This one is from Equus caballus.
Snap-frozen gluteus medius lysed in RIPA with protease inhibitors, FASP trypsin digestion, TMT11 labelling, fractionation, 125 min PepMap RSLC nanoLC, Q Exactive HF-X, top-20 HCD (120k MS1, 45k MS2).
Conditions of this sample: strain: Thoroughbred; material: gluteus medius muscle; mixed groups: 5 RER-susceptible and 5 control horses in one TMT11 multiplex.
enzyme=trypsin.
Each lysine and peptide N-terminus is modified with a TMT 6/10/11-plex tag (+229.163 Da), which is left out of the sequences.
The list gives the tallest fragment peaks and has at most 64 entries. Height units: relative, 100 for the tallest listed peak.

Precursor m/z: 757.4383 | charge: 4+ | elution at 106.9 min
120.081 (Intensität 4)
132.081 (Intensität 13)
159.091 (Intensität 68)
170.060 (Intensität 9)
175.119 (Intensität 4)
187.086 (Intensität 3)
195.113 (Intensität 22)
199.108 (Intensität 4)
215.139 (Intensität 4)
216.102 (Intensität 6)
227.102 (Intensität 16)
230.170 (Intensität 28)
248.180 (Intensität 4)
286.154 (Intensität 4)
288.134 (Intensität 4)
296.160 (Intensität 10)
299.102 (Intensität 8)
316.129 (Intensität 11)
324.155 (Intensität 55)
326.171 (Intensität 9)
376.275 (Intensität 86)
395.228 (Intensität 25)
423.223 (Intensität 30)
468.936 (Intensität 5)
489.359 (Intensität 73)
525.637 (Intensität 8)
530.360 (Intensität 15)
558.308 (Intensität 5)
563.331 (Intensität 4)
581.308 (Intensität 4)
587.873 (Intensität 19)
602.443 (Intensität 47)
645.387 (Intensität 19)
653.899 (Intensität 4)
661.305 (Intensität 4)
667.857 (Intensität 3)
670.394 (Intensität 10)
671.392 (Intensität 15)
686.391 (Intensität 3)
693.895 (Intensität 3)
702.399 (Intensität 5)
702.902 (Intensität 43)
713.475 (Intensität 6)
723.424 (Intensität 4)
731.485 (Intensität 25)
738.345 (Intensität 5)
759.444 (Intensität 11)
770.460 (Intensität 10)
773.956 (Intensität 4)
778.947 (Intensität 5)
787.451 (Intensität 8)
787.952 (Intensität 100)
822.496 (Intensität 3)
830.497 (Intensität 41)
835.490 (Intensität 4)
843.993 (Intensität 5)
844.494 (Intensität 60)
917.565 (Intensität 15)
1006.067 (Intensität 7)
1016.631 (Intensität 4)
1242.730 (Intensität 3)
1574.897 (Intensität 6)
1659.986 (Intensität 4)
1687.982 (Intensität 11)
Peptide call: KKDDDDLGIPPEVWELLK, very strong, 99%
Formula: C128[13C]16H232N26[15N]4O39
Calculated monoisotopic mass: 3025.7511 Da
Matched intensity: 80%
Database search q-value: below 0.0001
Organism: Equus caballus
Neutral mass: 3025.724 Da
Peak assignments: b8 2+ = 787.952, y1 = 376.275, y2 = 489.359, imm W = 159.091, b9 2+ = 844.494, internal PPE = 324.155, y3 = 602.443, b6 2+ = 702.902, internal PPEV = 423.223, whole tag = 230.170, y4 = 731.485, internal PP = 195.113, b5 2+ = 645.387, b4 2+ = 587.873, internal PE = 227.102, b3 2+ = 530.360, y5 = 917.565, b9 = 1687.982, internal WE = 316.129, b7 2+ = 759.444, y9 2+ = 670.394, internal PEV = 326.171, b8 3+ = 525.637, b12 2+ = 1006.067, b8 = 1574.897, y4-H2O = 713.475, b6 3+ = 468.936, internal PPEVWE = 738.345, b8-H2O 2+ = 778.947, a9 = 1659.986, b9-H2O 2+ = 835.490, internal VW = 286.154, internal WE-CO = 288.134, b9 3+ = 563.331, internal PE-CO = 199.108, y6 = 1016.631, y8 = 1242.730, b6-H2O 2+ = 693.895